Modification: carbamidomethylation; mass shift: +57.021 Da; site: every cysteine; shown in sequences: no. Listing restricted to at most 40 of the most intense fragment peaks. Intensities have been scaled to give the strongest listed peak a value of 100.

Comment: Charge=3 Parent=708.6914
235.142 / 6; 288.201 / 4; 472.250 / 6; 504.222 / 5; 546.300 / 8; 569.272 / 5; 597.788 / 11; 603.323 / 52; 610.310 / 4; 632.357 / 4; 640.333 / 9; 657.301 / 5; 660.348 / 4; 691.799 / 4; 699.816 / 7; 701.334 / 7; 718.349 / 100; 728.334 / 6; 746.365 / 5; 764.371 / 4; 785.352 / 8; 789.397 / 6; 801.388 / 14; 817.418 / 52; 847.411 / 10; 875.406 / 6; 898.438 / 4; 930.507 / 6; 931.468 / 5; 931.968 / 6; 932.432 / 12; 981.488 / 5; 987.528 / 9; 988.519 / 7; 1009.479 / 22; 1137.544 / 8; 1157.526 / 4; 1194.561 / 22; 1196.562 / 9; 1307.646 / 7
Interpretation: VYFIHEGYQGLVDGGNSIR
Confidence: very strong, 99%
Could also be: none
Modifications: none
Formula: C96H142N26O29
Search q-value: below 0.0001
Neutral mass: 2123.052 Da
Order taken from the database: V1-Y2, F3-I4, G7-Y8, G15-N16, I18-R19
Peak annotations: {"a2": 235.14, "y2": 288.20, "y4-NH3": 472.25, "y5": 546.30, "b9^2+": 569.27, "b10^2+": 597.79, "y6": 603.32, "a5": 632.36, "b5": 660.35, "y7": 718.35, "b6": 789.40, "y15^2+": 801.39, "y8": 817.42, "b16^2+": 875.41, "y9": 930.51, "y17^2+": 931.47, "y17^2+ 13C": 931.97, "a8": 981.49, "y10": 987.53, "b8": 1009.48, "b9": 1137.54, "b10": 1194.56, "b11": 1307.65}

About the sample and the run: Sample source (organism): Adineta vaga. Sample details: material: whole animal soluble protein extract. Enzyme used for proteolysis: trypsin. Acquisition was done on timsTOF Pro.